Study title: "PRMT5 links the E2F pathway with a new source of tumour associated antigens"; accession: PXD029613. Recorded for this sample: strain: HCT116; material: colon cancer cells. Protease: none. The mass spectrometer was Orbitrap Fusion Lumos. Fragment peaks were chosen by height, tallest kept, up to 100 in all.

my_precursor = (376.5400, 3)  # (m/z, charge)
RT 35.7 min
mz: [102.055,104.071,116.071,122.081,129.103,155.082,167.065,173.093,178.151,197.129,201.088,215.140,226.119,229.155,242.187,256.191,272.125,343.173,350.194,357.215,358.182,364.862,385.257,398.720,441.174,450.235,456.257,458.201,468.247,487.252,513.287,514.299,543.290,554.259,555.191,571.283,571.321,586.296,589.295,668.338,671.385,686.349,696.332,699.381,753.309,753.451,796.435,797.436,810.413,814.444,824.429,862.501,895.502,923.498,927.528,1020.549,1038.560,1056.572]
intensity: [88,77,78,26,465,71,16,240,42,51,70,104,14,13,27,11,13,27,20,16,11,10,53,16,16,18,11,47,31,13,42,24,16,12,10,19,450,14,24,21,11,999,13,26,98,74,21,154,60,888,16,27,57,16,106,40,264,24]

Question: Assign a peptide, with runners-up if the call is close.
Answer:
1. AEIKDGERLP, 0.99

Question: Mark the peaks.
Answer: {"E immonium": 102.055, "y1": 116.071, "a2": 173.093, "b2": 201.088, "y2": 229.155, "IK internal": 242.187, "GER internal": 343.173, "IKD internal": 357.215, "y3": 385.257, "y7-H2O²⁺": 398.720, "b8²⁺": 450.235, "GERL internal": 456.257, "DGER internal": 458.201, "y4": 514.299, "y5": 571.321, "y6-H2O": 668.338, "y6": 686.349, "y7-H2O": 796.435, "y7": 814.444, "y8": 927.528, "y9-H2O": 1038.560, "y9": 1056.572}